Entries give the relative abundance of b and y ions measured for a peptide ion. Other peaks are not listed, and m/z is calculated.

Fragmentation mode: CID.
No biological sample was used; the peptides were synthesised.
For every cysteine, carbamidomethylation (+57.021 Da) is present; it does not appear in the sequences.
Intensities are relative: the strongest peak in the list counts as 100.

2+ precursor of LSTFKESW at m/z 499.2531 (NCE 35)
201.123 32 b2
205.097 21 y1
292.129 9 y2
399.195 35 y6++
421.172 6 y3
442.711 26 y7++
449.239 9 b4
549.267 18 y4
696.335 32 y5
706.377 9 b6
793.409 35 b7
797.383 100 y6
884.415 18 y7

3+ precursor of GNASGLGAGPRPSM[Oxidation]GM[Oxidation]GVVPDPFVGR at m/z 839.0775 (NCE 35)
330.141 3 b4
331.209 1 y3
345.682 1 y6++
387.162 3 b5
394.208 5 y7++
443.743 3 y8++
469.744 1 b11++
478.277 2 y4
493.277 2 y9++
500.246 4 b6
518.270 2 b12++
521.788 5 y10++
557.268 4 b7
561.786 2 b13++
575.330 70 y5
595.305 2 y11++
623.816 4 y12++
628.305 10 b8
635.304 3 b14++
663.815 3 b15++
685.326 7 b9
690.357 4 y6
697.334 5 y13++
737.332 12 b16++
740.850 5 y14++
765.843 8 b17++
782.379 14 b10
787.410 99 y7
789.376 34 y15++
815.377 59 b18++
864.911 76 b19++
867.427 4 y16++
886.478 42 y8
913.438 7 b20++
915.953 43 y17++
938.480 20 b11
944.464 81 y18++
970.951 32 b21++
979.982 37 y19++
985.547 5 y9
1008.493 100 y20++
1019.478 4 b22++
1035.533 3 b12
1042.568 8 y10
1065.035 15 y21++
1093.012 6 b23++
1093.546 28 y22++
1122.565 7 b13
1137.062 14 y23++
1142.546 1 b24++
1171.057 6 b25++
1172.580 5 y24++
1189.603 2 y11
1229.602 2 y25++
1246.625 2 y12
1269.600 1 b14
1326.622 2 b15

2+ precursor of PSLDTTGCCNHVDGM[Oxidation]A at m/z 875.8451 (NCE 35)
294.112 7 y3
298.176 5 b3
409.139 10 y4
413.203 19 b4
460.173 2 y8++
508.207 13 y5
514.251 48 b5
540.189 2 y9++
615.298 16 b6
619.223 5 y11++
622.245 16 b11++
645.266 18 y6
669.747 7 y12++
671.779 16 b12++
672.320 16 b7
727.261 6 y13++
729.293 100 b13++
757.804 17 b14++
759.309 34 y7
783.803 11 y14++
827.319 41 y15++
831.321 77 b15++
832.351 31 b8
919.340 20 y8
992.381 4 b9
1079.370 17 y9
1106.424 7 b10
1136.392 42 y10
1237.439 63 y11
1243.483 15 b11
1342.551 32 b12
1457.578 15 b13
1514.600 2 b14
1566.598 1 y14

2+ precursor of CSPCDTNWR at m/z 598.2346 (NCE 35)
248.070 10 b2
361.198 3 y2
475.241 100 y3
505.153 1 b4
518.219 3 y8++
576.289 11 y4
620.180 5 b5
691.316 5 y5
851.346 3 y6
948.399 51 y7